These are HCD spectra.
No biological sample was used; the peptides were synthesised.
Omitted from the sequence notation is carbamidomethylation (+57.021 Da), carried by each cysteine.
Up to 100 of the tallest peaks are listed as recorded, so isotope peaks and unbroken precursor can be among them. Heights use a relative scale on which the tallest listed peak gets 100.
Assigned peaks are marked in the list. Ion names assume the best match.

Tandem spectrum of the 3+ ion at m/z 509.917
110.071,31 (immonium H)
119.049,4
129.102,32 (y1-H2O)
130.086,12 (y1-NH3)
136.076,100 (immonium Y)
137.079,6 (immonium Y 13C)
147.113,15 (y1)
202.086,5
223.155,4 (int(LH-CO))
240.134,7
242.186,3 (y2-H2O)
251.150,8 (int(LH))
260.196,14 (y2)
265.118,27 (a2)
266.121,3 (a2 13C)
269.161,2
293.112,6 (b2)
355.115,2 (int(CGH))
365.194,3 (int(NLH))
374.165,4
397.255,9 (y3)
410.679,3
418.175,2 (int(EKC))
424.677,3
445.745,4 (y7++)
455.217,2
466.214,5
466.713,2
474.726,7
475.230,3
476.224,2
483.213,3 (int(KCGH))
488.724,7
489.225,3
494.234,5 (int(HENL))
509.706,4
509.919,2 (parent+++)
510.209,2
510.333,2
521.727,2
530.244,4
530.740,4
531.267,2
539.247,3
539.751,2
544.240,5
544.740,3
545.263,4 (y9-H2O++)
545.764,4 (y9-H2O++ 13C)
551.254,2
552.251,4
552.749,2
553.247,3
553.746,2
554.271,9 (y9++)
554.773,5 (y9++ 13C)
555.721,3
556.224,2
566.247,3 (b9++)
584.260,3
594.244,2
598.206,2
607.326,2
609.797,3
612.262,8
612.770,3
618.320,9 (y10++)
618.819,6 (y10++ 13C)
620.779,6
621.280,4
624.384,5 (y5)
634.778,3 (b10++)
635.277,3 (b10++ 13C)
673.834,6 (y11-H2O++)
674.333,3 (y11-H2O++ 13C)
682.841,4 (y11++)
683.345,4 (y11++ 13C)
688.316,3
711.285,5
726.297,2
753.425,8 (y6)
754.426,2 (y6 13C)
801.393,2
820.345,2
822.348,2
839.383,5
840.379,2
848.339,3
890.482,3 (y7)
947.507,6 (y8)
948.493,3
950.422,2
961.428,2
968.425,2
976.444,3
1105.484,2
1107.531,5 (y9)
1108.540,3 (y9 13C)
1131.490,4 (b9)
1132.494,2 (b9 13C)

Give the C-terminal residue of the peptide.
K = lysine.

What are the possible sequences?
YEKCGHENLHLK
Confidence: 0.99
Next best: none close

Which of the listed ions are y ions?
y1, y2, y3, y5, y6, y7, y8, y9, y10 and y11.

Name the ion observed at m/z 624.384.
The ion at m/z 624.384 is y5, corresponding to the last 5 residues (NLHLK), charge 1+.